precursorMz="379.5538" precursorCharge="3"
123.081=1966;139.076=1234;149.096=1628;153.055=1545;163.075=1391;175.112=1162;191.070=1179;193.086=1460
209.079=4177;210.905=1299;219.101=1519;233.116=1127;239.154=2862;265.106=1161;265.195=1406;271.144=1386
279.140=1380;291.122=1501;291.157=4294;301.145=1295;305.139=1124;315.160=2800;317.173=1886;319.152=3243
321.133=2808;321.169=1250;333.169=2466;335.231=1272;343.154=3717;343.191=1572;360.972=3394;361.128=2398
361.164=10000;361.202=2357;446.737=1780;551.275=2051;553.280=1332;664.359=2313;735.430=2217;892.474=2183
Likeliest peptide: YHIHLVELL
Estimated probability: 85%
Also possible: none of these, probability 15%
Mods: none
Share of listed intensity explained: 10%
Bonds covered: 3 of 8
Organism: Homo sapiens
Observed mass: 1135.640 Da
Labelled peaks:
123.081=1966 n/a;139.076=1234 n/a;149.096=1628 n/a;153.055=1545 n/a;163.075=1391 n/a;175.112=1162 n/a;191.070=1179 n/a;193.086=1460 n/a
209.079=4177 n/a;210.905=1299 n/a;219.101=1519 n/a;233.116=1127 n/a;239.154=2862 n/a;265.106=1161 n/a;265.195=1406 n/a;271.144=1386 n/a
279.140=1380 n/a;291.122=1501 n/a;291.157=4294 n/a;301.145=1295 n/a;305.139=1124 n/a;315.160=2800 n/a;317.173=1886 n/a;319.152=3243 n/a
321.133=2808 n/a;321.169=1250 n/a;333.169=2466 n/a;335.231=1272 n/a;343.154=3717 n/a;343.191=1572 n/a;360.972=3394 n/a;361.128=2398 n/a
361.164=10000 n/a;361.202=2357 n/a;446.737=1780 b7(2+);551.275=2051 b4;553.280=1332 n/a;664.359=2313 b5;735.430=2217 n/a;892.474=2183 b7

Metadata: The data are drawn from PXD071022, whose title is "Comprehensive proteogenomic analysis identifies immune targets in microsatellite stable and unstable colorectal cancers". Species sampled: Homo sapiens. The sample: material: primary tumor tissue (colon); clinical group: colorectal adenocarcinoma; extract: HLA class I peptides (W6/32 immunoprecipitation). There was no protease digestion in this experiment. MS used: Orbitrap Ascend.